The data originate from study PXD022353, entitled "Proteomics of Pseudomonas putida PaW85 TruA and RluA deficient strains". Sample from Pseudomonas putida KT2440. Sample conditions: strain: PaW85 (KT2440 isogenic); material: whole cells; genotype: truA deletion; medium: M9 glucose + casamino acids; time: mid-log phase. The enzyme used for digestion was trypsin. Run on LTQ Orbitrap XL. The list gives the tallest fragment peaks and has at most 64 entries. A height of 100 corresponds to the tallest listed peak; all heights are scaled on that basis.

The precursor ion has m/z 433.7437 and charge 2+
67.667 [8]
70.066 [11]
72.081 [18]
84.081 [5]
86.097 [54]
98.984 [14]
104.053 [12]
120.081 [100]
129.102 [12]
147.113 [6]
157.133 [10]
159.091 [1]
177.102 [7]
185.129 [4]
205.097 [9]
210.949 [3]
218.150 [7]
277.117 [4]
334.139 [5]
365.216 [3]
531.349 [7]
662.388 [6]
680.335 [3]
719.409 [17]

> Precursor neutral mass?
865.473 Da [(m/z − 1.00728) × 2].

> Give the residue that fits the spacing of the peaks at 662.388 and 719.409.
The separation is 57.021, consistent with glycine (G) at residue mass 57.021.

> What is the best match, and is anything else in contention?
FGMSLLAK - 0.99

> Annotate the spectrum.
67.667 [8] [unassigned]
70.066 [11] [unassigned]
72.081 [18] [unassigned]
84.081 [5] [imm. K-NH3]
86.097 [54] [imm. L/I]
98.984 [14] [unassigned]
104.053 [12] [imm. M]
120.081 [100] [imm. F]
129.102 [12] [y(1)-H2O]
147.113 [6] [y(1)]
157.133 [10] [internal LA-CO]
159.091 [1] [unassigned]
177.102 [7] [a(2)]
185.129 [4] [internal LA]
205.097 [9] [b(2)]
210.949 [3] [unassigned]
218.150 [7] [y(2)]
277.117 [4] [unassigned]
334.139 [5] [unassigned]
365.216 [3] [unassigned]
531.349 [7] [y(5)]
662.388 [6] [y(6)]
680.335 [3] [unassigned]
719.409 [17] [y(7)]